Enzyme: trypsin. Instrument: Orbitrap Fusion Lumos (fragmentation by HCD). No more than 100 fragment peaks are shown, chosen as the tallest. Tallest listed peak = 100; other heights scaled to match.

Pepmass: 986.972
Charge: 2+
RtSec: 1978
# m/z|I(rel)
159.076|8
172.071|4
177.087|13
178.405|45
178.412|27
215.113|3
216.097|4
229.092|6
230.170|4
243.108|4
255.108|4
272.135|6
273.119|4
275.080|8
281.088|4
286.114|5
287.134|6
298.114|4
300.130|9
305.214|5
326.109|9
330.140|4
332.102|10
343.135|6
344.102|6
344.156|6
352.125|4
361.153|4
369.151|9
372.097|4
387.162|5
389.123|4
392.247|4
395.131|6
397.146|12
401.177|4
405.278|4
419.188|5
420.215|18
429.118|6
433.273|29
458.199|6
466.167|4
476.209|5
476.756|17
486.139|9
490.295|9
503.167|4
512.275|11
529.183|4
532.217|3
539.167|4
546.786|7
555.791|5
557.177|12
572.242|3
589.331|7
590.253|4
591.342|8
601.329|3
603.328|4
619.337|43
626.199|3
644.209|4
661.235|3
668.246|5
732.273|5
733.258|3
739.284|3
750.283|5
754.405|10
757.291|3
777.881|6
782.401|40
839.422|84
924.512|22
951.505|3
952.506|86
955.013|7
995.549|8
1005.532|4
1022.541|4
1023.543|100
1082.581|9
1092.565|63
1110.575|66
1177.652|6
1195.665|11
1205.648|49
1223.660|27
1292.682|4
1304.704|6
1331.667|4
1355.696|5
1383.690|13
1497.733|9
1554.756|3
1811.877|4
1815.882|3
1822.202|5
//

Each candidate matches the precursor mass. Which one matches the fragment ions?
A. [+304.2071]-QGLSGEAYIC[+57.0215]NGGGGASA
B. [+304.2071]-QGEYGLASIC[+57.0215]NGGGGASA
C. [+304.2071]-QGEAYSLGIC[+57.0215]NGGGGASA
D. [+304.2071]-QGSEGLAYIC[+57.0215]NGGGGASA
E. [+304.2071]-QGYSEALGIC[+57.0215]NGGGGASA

The peptide is [+304.2071]-QGEYGLASIC[+57.0215]NGGGGASA (B). Ion matches (b and y): 12 for A, 17 for B, 13 for C, 12 for D and 12 for E.

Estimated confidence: 99%
Identified fragments:
y2 +SA 177.087
y6 419.188
y7 +G 476.209
y8 +N 590.253
y9 +C[+57.0215] 750.283
b1 +[+304.2071]-Q 433.273
b2 +G 490.295
b3 +E 619.337
b4 +Y 782.401
b5 +G 839.422
b6 +L 952.506
b7 +A 1023.543
b8 +S 1110.575
b9 +I 1223.660
b10 +C[+57.0215] 1383.690
b11 +N 1497.733
b12 +G 1554.756
y2-18 159.076
y4-18 287.134
y5-18 344.156
y6-18 401.177
y7-18 458.199
y8-18 572.242
y9-18 732.273
y9-17 733.258
b3-18 601.329
b7-18 1005.532
b8-18 1092.565
b9-18 1205.648
a1 405.278
a3 591.342
a4 754.405
a6 924.512
a7 995.549
a8 1082.581
a9 1195.665
a10 1355.696
NG internal 172.071
GAS internal 216.097
NGG internal 229.092
GGGA internal 243.108
GGAS internal 273.119
C[+57.0215]N internal 275.080
NGGG internal 286.114
C[+57.0215]NG internal 332.102
SIC[+57.0215] internal 361.153
C[+57.0215]NGG internal 389.123
tag ion 305.214